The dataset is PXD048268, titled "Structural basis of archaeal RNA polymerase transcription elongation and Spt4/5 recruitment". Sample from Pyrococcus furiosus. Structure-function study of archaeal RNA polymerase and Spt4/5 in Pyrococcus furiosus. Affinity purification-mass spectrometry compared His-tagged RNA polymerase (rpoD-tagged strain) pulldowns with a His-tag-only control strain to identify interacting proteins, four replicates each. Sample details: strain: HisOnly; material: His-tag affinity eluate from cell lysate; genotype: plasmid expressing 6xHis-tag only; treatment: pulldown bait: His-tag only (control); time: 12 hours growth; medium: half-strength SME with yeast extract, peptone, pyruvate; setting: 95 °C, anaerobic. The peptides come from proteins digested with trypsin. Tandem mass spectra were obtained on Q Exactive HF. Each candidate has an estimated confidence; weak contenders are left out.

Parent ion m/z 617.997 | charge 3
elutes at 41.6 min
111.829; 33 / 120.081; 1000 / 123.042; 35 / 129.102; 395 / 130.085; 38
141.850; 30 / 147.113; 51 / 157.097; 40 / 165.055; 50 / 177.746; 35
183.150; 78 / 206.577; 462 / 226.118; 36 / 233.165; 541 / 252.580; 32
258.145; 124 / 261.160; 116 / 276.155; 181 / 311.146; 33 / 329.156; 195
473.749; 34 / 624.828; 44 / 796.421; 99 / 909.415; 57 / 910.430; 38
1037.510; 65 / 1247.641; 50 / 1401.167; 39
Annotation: 120.081 is immonium F, 129.102 is y1-H2O, 130.085 is y1-NH3, 147.113 is y1, 157.097 is GV internal, 233.165 is a2, 258.145 is y2-H2O, 261.160 is b2, 276.155 is y2, 796.421 is y14^2+, 909.415 is y7, 1037.510 is y8, 1247.641 is y10
First choice: FLGVSTPIKFEEIDEK (probable)
Theoretical neutral mass: 1850.9666 Da
Source protein: Indolepyruvate oxidoreductase subunit IorA (iorA, A0A5C0XP98)